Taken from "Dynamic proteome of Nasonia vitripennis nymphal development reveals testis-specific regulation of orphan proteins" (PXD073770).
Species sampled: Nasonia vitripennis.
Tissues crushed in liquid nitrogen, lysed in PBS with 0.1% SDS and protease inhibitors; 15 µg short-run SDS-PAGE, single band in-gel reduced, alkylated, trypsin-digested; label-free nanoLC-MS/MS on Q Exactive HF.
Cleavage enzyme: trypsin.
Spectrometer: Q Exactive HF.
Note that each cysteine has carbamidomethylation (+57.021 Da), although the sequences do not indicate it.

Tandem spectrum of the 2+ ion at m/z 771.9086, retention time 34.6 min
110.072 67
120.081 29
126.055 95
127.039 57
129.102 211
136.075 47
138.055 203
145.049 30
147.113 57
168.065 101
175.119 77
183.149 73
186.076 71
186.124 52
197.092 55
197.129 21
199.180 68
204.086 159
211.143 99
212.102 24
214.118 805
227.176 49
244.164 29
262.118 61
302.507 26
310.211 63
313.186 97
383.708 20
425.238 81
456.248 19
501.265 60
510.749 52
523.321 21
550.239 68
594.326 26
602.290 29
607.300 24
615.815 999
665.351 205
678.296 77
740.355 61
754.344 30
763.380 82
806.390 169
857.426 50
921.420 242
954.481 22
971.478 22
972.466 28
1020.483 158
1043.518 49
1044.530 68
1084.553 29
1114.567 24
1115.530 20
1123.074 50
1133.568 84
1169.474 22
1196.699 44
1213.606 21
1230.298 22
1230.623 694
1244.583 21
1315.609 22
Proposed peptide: VNVPLVDKQACGSR
Confidence: very high, 99%
Elemental formula: C64H111N21O21S
Precursor error: +2.7 ppm
Explained intensity: 66%
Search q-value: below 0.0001
Protein match: CLIP domain-containing serine protease (100114471, A0A7M6UD36)
Measured neutral mass: 1541.803 Da
Order not fixed by the main ion series: V1-N2, A10-S13
Marked peaks:
y1: 175.119
int PL-CO: 183.149
a2: 186.124
b2-NH3: 197.092
int VP: 197.129
int PL: 211.143
b2: 214.118
int VPL: 310.211
b3: 313.186
int PLVD: 425.238
y9 2+: 510.749
b5: 523.321
y5: 550.239
y11-NH3 2+: 607.300
y11 2+: 615.815
y12 2+: 665.351
y6: 678.296
y7: 806.390
y8: 921.420
y9: 1020.483
y10: 1133.568
y11-NH3: 1213.606
y11: 1230.623